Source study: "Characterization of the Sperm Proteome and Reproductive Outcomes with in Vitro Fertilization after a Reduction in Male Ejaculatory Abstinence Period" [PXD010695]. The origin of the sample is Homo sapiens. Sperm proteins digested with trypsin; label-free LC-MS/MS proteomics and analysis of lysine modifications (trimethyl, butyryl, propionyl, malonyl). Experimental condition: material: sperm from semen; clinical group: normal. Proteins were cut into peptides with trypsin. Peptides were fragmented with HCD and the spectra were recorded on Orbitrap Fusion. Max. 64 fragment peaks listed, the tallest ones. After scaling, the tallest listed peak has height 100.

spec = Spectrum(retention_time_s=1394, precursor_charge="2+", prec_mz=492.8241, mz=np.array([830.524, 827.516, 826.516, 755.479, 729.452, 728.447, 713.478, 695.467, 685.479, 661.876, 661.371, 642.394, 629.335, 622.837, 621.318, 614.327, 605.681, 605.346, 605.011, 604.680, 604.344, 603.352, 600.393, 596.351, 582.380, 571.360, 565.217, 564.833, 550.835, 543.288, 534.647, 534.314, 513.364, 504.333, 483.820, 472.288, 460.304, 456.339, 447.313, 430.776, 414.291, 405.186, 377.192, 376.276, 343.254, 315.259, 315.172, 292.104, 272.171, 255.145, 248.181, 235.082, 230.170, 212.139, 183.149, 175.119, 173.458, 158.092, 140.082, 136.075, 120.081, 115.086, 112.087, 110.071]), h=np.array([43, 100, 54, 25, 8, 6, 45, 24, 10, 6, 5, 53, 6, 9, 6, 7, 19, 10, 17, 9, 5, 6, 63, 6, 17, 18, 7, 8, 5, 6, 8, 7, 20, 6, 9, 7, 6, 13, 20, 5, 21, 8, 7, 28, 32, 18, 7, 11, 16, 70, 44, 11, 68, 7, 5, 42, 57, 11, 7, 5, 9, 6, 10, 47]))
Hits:
- (+229.16)-IAVSLPR [firm, 99%]
PTMs: a TMT 6/10/11-plex tag on the N-terminus
Molecular formula: C42[13C]4H82N11[15N]O11
Theoretical neutral mass: 983.6331 Da
Matched intensity: 44%
Bond coverage: 6 of 6
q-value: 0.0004
Protein match: Small G protein signaling modulator 3 (SGSM3, Q96HU1)
Protein's organism: Homo sapiens
Observed mass: 983.634 Da
Stretches of unproven order: none
Fragment annotation:
- 112.09: Imm-R-NH3
- 158.09: y1-NH3
- 175.12: y1
- 230.17: whole tag
- 255.15: y2-NH3
- 272.17: y2
- 315.26: a1
- 343.25: b1
- 414.29: b2
- 472.29: y4
- 483.82: parent-H2O(2+)
- 513.36: b3
- 571.36: y5
- 582.38: b4-H2O
- 600.39: b4
- 642.39: y6
- 685.48: a5
- 695.47: b5-H2O
- 713.48: b5